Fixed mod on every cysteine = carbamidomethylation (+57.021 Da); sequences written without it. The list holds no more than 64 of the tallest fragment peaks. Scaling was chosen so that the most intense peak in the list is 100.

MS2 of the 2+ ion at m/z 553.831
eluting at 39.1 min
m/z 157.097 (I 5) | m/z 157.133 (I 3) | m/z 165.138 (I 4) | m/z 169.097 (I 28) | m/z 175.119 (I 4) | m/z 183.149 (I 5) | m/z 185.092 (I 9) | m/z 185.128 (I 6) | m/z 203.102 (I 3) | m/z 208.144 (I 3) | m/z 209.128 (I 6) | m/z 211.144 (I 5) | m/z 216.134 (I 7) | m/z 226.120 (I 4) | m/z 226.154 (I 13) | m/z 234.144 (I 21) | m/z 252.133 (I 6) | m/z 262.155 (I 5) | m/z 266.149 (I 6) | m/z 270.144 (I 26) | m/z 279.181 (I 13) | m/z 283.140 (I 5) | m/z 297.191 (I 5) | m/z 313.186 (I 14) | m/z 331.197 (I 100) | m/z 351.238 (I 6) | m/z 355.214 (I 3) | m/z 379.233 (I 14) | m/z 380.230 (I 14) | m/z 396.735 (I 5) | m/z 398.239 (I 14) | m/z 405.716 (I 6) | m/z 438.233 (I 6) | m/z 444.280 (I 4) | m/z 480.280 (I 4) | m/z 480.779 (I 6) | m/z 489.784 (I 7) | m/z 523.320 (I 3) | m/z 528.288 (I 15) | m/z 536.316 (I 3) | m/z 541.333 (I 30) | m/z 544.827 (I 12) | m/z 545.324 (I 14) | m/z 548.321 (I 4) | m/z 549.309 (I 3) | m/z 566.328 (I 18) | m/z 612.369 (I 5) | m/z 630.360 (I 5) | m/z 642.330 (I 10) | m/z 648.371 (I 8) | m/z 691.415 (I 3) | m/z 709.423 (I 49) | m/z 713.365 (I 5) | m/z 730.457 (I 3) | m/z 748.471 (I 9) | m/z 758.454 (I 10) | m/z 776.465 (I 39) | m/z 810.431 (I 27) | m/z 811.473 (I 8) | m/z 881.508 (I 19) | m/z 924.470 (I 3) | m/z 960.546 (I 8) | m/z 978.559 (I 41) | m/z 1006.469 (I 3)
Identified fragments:
| m/z | ion |
|---|---|
| 234.144 | y_2 |
| 331.197 | y_3 |
| 444.280 | y_4 |
| 541.333 | y_5 |
| 612.369 | y_6 |
| 709.423 | y_7 |
| 355.214 | y_7 2+ |
| 881.508 | y_9 |
| 978.559 | y_10 |
| 489.784 | y_10 2+ |
| 226.154 | b_2 |
| 297.191 | b_3 |
| 398.239 | b_4 |
| 566.328 | b_6 |
| 776.465 | b_8 |
| 960.546 | b_10 |
| 480.779 | b_10 2+ |
| 216.134 | y_2-H2O |
| 313.186 | y_3-H2O |
| 523.320 | y_5-H2O |
| 691.415 | y_7-H2O |
| 396.735 | y_8-H2O 2+ |
| 208.144 | b_2-H2O |
| 209.128 | b_2-NH3 |
| 279.181 | b_3-H2O |
| 380.230 | b_4-H2O |
| 548.321 | b_6-H2O |
| 758.454 | b_8-H2O |
| 748.471 | a_8 |
| 544.827 | p-H2O 2+ |
| 157.097 | PS-CO internal |
| 169.097 | PA internal |
| 183.149 | PL-CO internal |
| 185.092 | PS internal |
| 211.144 | PL internal |
| 252.133 | PAT-H2O internal |
| 266.149 | PAP internal |
| 270.144 | PAT internal |
| 379.233 | PAPL internal |
| 438.233 | PATPA internal |
| 545.324 | p-H2O 2+ isotope |
Best match: KPATPAPLPSK
Match probability: 0.99
Alternatives: none
Modifications: none | Calculated mass: 1105.6495 Da | Share of listed intensity explained: 81% | Bond coverage: 10 of 10 | Source protein: Uncharacterized protein (SPO1352a, V5V0J8) | Position in protein: 165-175 | Order taken from the database: none

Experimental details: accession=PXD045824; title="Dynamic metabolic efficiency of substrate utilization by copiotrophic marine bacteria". Species listed for the study: Alteromonas macleodii and Ruegeria pomeroyi DSS-3. The sample: strain: DSS-3; material: cells; medium: acetate. The enzyme used for digestion was trypsin. What were the spectra measured on? Orbitrap Fusion.